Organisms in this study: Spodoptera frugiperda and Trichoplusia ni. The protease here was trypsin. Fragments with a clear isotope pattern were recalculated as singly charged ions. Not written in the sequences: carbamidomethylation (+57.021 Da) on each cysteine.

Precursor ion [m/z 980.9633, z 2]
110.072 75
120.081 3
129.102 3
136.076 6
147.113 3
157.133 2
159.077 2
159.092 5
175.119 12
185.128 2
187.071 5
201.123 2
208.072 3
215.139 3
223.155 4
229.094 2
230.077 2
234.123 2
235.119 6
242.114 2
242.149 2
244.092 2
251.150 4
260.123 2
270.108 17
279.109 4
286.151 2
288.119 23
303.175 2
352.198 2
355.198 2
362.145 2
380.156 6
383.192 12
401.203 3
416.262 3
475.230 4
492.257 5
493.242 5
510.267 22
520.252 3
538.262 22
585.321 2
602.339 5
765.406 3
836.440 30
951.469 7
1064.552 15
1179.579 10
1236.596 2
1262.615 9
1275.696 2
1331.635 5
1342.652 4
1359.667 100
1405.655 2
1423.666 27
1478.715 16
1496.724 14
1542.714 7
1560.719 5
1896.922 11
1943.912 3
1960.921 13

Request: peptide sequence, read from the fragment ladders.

The neutral mass calculated from the precursor m/z 980.9633 and charge 2+ is 1959.912 Da.

y series read C-terminus first; origin at water plus a proton (19.018):
y1 175.119: +156.101 = R
y2 303.175: +128.056 = Q
y3 416.262: +113.087 = L/I
y4 602.339: +186.077 = W
y5 765.406: +163.067 = Y
y6 836.440: +71.034 = A
y7 951.469: +115.029 = D
y8 1064.552: +113.083 = L/I
y9 1179.579: +115.027 = D
y11 1423.666: +244.087 = maybe D + E, or M(+15.99) + P; order not shown
y12 1560.719: +137.053 = H
Difference between MH+ and the last y ion: 400.20 = an unassigned stretch

b series from the N-terminal end, starting value H+ (1.007):
b? 187.071: +186.064 = maybe W, or A + D, or E + G; order not shown
b? 288.119: +101.048 = T
b? 401.203: +113.084 = L/I
b? 538.262: +137.059 = H

Together the steps give <186.064>TLH<244.087>DLDAYWLQR, with each open stretch written as its mass. L is written for L/I.

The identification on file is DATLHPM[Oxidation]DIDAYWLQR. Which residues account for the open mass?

186.064: DA, 186.064 by calculation
244.087: PM[Oxidation], 244.088 by calculation
The whole peptide comes to 1959.915 Da, against 1959.912 measured.

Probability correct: 99%
Peak labels:
- y1 +R, 175.119
- y2 +Q, 303.175
- y3 +L, 416.262
- y4 +W, 602.339
- y5 +Y, 765.406
- y6 +A, 836.440
- y7 +D, 951.469
- y8 +I, 1064.552
- y9 +D, 1179.579
- y11 +PM[Oxidation], 1423.666
- y12 +H, 1560.719
- b2 +DA, 187.071
- b3 +T, 288.119
- b4 +L, 401.203
- b5 +H, 538.262
- y2-NH3, 286.151
- y10-CH4SO, 1262.615
- y11-CH4SO, 1359.667
- y11-H2O, 1405.655
- y12-CH4SO, 1496.724
- y12-H2O, 1542.714
- b3-H2O, 270.108
- b4-H2O, 383.192
- b5-H2O, 520.252
- a2, 159.077
- a3, 260.123
- a5, 510.267
- parent, 1960.921
- internal TL, 215.139
- internal LH-CO, 223.155
- internal HP, 235.119
- internal LQ, 242.149
- internal LH, 251.150
- internal TLH, 352.198
- imm. H, 110.072
- imm. Y, 136.076
- imm. W, 159.092